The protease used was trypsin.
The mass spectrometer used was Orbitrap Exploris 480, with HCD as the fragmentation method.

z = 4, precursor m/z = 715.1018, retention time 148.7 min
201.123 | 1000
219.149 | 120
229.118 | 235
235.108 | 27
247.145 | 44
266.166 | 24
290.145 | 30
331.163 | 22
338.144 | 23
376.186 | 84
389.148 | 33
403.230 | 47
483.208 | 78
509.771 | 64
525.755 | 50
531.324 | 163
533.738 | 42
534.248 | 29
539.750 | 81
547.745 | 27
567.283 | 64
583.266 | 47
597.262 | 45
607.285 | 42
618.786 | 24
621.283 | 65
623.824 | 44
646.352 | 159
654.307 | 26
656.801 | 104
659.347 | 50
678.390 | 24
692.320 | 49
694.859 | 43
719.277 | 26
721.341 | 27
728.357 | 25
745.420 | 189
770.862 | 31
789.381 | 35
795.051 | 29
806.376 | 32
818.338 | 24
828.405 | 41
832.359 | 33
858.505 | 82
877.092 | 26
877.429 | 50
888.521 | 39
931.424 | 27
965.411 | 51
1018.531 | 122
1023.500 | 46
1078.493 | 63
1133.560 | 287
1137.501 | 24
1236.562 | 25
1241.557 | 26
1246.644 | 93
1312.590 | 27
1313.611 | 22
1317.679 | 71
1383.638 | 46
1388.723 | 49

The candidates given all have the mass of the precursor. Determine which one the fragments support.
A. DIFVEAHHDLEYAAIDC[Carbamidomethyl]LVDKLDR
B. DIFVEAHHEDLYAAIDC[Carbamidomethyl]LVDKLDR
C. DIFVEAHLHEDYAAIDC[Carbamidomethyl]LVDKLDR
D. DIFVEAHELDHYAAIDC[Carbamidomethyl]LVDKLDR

The answer is DIFVEAHHEDLYAAIDC[Carbamidomethyl]LVDKLDR, option B.

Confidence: 99%
Peak identities:
- 201.123: a2
- 1133.560: y9
- 229.118: b2
- 745.420: y6
- 531.324: y4
- 646.352: y5
- 1018.531: y8
- 219.149: int(FV-CO)
- 1246.644: y10
- 376.186: b3
- 858.505: y7
- 539.750: b9++
- 1317.679: y11
- 509.771: y8++
- 567.283: y9++
- 1078.493: b9
- 659.347: y11++
- 877.429: y22+++ iso1
- 1388.723: y12
- 403.230: y3
- 1023.500: y17++
- 597.262: b10++
- 623.824: y10++
- 247.145: int(FV)
- 694.859: y12++
- 389.148: int(IDC[Carbamidomethyl])
- 806.376: b14++
- 770.862: b13++
- 290.145: y2
- 795.051: y20+++
- 235.108: int(YA)
- 877.092: y22+++
- 728.357: y18+++
- 266.166: y4++
- 338.144: int(EAH)